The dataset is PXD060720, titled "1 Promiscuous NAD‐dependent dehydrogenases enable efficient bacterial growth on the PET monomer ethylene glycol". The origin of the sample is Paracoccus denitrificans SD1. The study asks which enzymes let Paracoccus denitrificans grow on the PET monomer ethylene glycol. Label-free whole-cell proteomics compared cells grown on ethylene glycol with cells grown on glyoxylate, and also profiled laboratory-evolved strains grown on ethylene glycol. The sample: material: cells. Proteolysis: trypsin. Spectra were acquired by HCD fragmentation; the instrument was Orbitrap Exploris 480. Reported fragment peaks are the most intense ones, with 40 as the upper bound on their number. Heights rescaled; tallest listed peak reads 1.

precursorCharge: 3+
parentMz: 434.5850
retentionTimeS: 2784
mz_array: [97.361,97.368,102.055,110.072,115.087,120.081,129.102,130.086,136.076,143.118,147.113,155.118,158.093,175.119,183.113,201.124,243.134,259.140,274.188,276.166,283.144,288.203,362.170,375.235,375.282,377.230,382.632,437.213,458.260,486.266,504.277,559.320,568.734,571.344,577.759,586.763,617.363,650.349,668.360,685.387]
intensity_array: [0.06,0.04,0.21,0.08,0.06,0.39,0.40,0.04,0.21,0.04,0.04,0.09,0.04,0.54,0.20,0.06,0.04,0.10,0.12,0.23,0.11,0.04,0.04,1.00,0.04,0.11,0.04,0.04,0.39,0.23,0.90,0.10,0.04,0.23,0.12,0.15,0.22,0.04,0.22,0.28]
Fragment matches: y1 = 175.119 | y2 = 276.166 | y3 = 375.235 | y4 = 504.277 | y5 = 617.363 | b4 = 458.260 | b5 = 571.344 | b6 = 685.387 | y1-NH3 = 158.093 | y2-NH3 = 259.140 | y4-H2O = 486.266 | b6-NH3 = 668.360 | VT-H2O internal = 183.113 | VT internal = 201.124 | IE internal = 243.134 | Imm-E = 102.055
Sequences that fit: {"KLTDLNIEVTR": "firm, 99%"}
Formula: C56H100N16O19
Theoretical neutral mass: 1300.7351 Da
Mass error: -1.5 ppm
Intensity explained: 67%
Bonds covered: 7 of 10
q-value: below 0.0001
Source protein: DNA-binding transcriptional regulator NtrC (Pden_4129, A1B9J9)